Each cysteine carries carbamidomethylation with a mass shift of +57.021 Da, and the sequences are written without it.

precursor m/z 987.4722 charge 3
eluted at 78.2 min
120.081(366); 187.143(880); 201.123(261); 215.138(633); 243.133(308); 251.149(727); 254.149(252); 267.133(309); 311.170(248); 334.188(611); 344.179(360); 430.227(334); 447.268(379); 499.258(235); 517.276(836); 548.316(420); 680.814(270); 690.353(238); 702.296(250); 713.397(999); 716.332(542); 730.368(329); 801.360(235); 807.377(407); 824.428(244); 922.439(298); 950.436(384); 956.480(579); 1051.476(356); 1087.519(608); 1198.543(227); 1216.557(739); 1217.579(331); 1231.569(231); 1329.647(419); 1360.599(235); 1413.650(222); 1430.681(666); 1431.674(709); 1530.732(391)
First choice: LSQTSNVDKEEEAVTIEMNEPVHLTF
Probability correct: 99%
Formula: C127H202N32O47S
Mass error: -5.8 ppm
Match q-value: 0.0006
Protein match: Proliferating cell nuclear antigen (Pcna, P17918)
Cleavage: one end was not made by the enzyme
Peak labels:
  267.133 y2
  517.276 y4
  713.397 y6
  956.480 y8
  1087.519 y9
  1216.557 y10
  1329.647 y11
  1430.681 y12
  201.123 b2
  430.227 b4
  730.368 b7
  1231.569 b11
  680.814 b12++
  716.332 b13++
  1530.732 b14
  824.428 y7-H2O
  1198.543 y10-H2O
  311.170 b3-H2O
  1413.650 b13-H2O
  807.377 b15-H2O++
  1051.476 b19-NH3++
  187.143 internal TI-CO
  215.138 internal TI
  243.133 internal IE
  251.149 internal HL
  334.188 internal PVH
  344.179 internal TIE
  447.268 internal PVHL
  548.316 internal PVHLT
  120.081 immonium F
  1431.674 y12 13C

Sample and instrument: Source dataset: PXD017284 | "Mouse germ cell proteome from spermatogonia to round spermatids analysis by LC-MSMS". Taxon: Mus musculus. The peptides result from digestion with trypsin. Which instrument and fragmentation? Q Exactive HF and HCD.